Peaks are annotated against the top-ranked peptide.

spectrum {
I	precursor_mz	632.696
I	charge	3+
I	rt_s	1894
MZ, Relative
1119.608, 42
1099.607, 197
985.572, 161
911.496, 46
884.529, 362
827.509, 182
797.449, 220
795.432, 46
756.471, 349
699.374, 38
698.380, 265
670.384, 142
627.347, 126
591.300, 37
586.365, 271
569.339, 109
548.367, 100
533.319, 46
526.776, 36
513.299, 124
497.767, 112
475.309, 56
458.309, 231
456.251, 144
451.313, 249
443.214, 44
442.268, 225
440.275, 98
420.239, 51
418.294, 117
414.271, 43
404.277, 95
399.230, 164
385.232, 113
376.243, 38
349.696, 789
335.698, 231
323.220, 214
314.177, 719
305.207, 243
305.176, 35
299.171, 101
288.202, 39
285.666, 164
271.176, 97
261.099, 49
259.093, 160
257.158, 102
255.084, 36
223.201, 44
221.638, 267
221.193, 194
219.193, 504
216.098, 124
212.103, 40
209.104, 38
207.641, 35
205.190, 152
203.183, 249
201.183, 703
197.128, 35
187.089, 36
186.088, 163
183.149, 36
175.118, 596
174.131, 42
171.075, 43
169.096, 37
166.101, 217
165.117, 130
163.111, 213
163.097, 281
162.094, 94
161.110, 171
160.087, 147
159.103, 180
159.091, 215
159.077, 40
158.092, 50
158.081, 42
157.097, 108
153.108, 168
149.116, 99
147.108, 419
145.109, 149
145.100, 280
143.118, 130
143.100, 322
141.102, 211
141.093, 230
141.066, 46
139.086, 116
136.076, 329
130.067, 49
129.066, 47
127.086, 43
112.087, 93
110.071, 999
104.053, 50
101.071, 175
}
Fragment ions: 175.118 y1, 288.202 y2, 458.309 y4, 586.365 y5, 756.471 y7, 827.509 y8, 884.529 y9, 985.572 y10, 1099.607 y11, 442.268 b1, 221.638 b1^2+, 513.299 b2, 257.158 b2^2+, 285.666 b3^2+, 627.347 b4, 314.177 b4^2+, 698.380 b5, 349.696 b5^2+, 797.449 b6, 399.230 b6^2+, 911.496 b7, 456.251 b7^2+, 158.092 y1-NH3, 271.176 y2-NH3, 569.339 y5-NH3, 305.176 b4-H2O^2+, 497.767 b8-H2O^2+, 526.776 b9-NH3^2+, 414.271 a1, 129.066 int AG, 141.066 int TG-H2O, 159.077 int TG, 186.088 int QG, 216.098 int NT, 299.171 int GIQ, 101.071 Imm-Q, 110.071 Imm-H, 112.087 Imm-R-NH3, 187.089 int QG isotope
Peptide matches:
1. [iTRAQ8plex]-HAGGAVNTGAGIQGLIR, probability 99%
Mods: an iTRAQ 8-plex tag on the N-terminus | Formula: C74[13C]7H138N27[15N]O24 | Calculated monoisotopic mass: 1895.0644 Da | Share of listed intensity explained: 48% | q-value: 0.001 | Protein match: 2-oxoglutarate dehydrogenase, mitochondrial (PCOR1329_LOCUS32850, A0ABN9SUZ5) | Observed mass: 1895.066 Da | Stretches of unproven order: G11-I12, G14-L15

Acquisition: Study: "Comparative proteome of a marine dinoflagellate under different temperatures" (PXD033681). Taxonomy: Prorocentrum donghaiense. Sample details: material: cells; medium: K medium in filtered seawater (30 psu); itraq mix: 19, 22, 25 and 28 °C, two biological replicates each. The sample was digested using trypsin. The measurements used Q Exactive as the mass spectrometer and HCD for fragmentation.